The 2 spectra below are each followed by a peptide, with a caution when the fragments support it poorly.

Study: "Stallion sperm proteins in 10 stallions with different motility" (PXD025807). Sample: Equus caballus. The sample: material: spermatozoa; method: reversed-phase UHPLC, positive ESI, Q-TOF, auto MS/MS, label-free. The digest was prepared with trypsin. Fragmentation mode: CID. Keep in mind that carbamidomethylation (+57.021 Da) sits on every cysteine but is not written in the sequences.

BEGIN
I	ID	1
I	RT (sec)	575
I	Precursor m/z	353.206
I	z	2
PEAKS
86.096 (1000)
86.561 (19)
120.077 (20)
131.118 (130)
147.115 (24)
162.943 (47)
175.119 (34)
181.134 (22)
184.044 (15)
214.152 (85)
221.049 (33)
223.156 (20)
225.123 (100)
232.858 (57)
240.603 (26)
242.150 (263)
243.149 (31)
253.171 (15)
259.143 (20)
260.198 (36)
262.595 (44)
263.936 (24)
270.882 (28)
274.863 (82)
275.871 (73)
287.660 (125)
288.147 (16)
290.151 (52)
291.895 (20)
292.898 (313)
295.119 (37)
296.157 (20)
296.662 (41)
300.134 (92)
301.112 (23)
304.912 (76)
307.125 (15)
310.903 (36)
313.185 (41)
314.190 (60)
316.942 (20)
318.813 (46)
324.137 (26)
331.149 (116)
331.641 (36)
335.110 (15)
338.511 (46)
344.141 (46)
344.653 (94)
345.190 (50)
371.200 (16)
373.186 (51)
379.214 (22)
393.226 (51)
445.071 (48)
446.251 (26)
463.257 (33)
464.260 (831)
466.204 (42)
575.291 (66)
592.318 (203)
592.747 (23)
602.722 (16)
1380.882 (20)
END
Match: VAAAFAR, probability 45%
Identified fragments:
175.119  y1
214.152  a3
242.150  b3
290.151  int(AAF)
313.185  b4
393.226  y3
446.251  y4-H2O
464.260  y4

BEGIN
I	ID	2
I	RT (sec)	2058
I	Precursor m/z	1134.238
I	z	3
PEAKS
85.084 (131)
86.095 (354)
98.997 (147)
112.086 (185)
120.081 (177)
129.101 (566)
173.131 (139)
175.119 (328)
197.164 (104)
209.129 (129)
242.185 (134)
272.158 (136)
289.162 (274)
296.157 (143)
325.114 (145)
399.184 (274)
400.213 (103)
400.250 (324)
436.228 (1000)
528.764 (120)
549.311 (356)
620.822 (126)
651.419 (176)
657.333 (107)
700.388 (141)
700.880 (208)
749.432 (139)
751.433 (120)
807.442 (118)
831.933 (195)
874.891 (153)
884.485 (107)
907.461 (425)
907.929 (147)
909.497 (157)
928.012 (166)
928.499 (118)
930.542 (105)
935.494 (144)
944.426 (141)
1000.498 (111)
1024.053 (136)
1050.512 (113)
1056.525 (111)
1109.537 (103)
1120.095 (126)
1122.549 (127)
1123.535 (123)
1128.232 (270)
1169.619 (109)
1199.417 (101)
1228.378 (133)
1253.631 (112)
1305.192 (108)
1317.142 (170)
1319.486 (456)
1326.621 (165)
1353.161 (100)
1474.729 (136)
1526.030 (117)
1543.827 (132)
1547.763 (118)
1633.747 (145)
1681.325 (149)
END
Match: KPPTFGDASVIALELLN[Deamidated]SGYEFDEGSIIFNR, probability 75%; alternatively KPPTFGDASVIALELLNSGYEFDEGSIIFNR picked at isotope +1, probability 10%
The 1 Da shift has two readings: isotope or deamidation.
Identified fragments for the first candidate:
86.095  immonium L/I
112.086  immonium R-NH3
120.081  immonium F
175.119  y1
209.129  b2-NH3
289.162  y2
436.228  y3
549.311  y4
749.432  y6
874.891  y15^2+
884.485  b17^2+
928.012  b18^2+
935.494  y8
1000.498  b10
1050.512  y9
1128.232  p-H2O^3+
1326.621  y11
1474.729  b28-NH3^2+
1547.763  b29-H2O^2+
1633.747  y14